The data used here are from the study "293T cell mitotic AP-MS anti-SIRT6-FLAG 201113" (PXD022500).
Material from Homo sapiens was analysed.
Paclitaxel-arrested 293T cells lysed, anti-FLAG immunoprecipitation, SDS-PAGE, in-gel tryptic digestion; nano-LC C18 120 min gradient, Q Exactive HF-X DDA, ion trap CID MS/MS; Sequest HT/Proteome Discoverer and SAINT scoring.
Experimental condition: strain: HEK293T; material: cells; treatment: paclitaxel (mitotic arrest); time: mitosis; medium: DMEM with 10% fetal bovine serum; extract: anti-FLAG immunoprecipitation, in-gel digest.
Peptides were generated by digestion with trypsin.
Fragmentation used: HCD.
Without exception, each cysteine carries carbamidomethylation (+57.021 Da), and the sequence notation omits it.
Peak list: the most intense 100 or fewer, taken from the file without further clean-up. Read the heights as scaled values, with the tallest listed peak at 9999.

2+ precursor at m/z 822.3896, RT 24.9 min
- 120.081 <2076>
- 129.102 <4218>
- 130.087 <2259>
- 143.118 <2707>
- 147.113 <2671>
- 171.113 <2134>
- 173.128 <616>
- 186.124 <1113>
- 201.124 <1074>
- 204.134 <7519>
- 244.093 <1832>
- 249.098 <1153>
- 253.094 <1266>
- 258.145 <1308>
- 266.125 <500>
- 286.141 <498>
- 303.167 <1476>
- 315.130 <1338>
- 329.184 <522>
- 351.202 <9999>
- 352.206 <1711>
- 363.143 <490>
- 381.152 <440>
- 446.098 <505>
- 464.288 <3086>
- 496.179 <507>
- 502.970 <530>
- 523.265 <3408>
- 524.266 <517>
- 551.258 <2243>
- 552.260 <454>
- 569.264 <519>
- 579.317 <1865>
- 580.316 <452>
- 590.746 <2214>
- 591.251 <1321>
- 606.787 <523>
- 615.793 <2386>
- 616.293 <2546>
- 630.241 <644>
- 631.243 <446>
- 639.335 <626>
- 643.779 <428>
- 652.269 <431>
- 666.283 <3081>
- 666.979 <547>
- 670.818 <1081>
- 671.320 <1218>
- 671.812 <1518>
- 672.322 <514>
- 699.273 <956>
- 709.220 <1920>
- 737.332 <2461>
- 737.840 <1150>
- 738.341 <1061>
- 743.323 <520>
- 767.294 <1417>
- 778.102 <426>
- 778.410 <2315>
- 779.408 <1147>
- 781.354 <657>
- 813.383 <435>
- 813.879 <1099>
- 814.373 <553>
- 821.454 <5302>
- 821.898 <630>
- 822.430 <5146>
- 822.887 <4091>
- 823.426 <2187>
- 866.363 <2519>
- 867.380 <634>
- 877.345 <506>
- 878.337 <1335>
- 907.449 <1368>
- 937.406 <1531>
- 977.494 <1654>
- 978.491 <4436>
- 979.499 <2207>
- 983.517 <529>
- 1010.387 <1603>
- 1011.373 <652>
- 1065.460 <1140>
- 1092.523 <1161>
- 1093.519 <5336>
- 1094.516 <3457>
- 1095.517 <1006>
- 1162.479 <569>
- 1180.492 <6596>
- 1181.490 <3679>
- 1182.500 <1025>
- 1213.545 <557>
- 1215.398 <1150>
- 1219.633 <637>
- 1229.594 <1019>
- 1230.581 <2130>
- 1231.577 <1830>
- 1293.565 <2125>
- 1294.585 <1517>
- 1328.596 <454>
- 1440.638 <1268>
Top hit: AVDQHN[Deamidated]AEAQDIFGK
Chance of being right: 99%
Molecular formula: C70H106N20O26 | Matched intensity: 71% | Bonds covered: 13 of 14 | Protein: Kinesin-like protein KIF11 (KIF11, P52732) | Species: Homo sapiens | Residues whose order the peaks leave open: A1-V2
Ion assignments:
  147.113 y1
  204.134 y2
  351.202 y3
  464.288 y4
  579.317 y5
  778.410 y7
  907.449 y8
  978.491 y9
  1093.519 y10
  1230.581 y11
  615.793 y11 2+
  171.113 b2
  286.141 b3
  551.258 b5
  666.283 b6
  737.332 b7
  866.363 b8
  937.406 b9
  1065.460 b10
  1180.492 b11
  590.746 b11 2+
  1293.565 b12
  1440.638 b13
  129.102 y1-H2O
  130.087 y1-NH3
  186.124 y2-H2O
  1213.545 y11-NH3
  606.787 y11-H2O 2+
  670.818 y12-H2O 2+
  671.320 y12-NH3 2+
  1162.479 b11-H2O
  143.118 a2
  258.145 a3
  523.265 a5
  813.383 precursor-H2O 2+
  813.879 precursor-NH3 2+
  244.093 internal DQ
  253.094 internal HN[Deamidated]
  266.125 internal QH
  315.130 internal AQD
  381.152 internal DQH
  496.179 internal DQHN[Deamidated]
  120.081 imm F
  352.206 y3 M+1
  524.266 a5 M+1
  552.260 b5 M+1
  580.316 y5 M+1
  591.251 b11 2+ M+1
  616.293 y11 2+ M+1
  738.341 b7 M+1
  779.408 y7 M+1
  814.373 precursor-NH3 2+ M+1
  979.499 y9 M+1
  1094.516 y10 M+1
  1095.517 y10 M+2
  1181.490 b11 M+1
  1182.500 b11 M+2
  1231.577 y11 M+1